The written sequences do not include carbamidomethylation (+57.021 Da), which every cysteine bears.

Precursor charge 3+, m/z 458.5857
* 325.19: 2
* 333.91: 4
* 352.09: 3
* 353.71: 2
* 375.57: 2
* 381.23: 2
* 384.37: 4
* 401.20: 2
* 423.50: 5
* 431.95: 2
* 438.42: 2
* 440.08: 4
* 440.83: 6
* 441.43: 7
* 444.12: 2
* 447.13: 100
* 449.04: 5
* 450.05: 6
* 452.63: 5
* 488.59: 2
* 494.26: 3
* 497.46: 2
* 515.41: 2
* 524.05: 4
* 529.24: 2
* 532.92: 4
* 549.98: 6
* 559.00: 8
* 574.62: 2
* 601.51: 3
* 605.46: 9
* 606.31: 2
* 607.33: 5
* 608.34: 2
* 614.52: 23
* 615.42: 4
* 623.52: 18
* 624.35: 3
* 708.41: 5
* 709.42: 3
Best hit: KEAAEHTLLAYK (confident)
Modifications: none | Calculated mass: 1372.7351 Da | Matched intensity: 27% | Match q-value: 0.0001 | Protein match: 14-3-3-like protein (P52908)
Fragment assignments: 494.26 y4; 529.24 b5; 559.00 y10^2; 605.46 b11-H2O^2; 607.33 y5; 608.34 y5 M+1; 614.52 b11^2 or y11-H2O^2; 623.52 y11^2; 708.41 y6

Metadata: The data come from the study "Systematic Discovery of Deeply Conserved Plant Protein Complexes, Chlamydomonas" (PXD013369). The specimen is from Chlamydomonas reinhardtii. Sample conditions: run type: fraction series; material: whole cells; fraction: 50. The protein sample was treated with trypsin for digestion. How were the ions fragmented? By CID. Expect fragment mass errors of up to 0.5 m/z.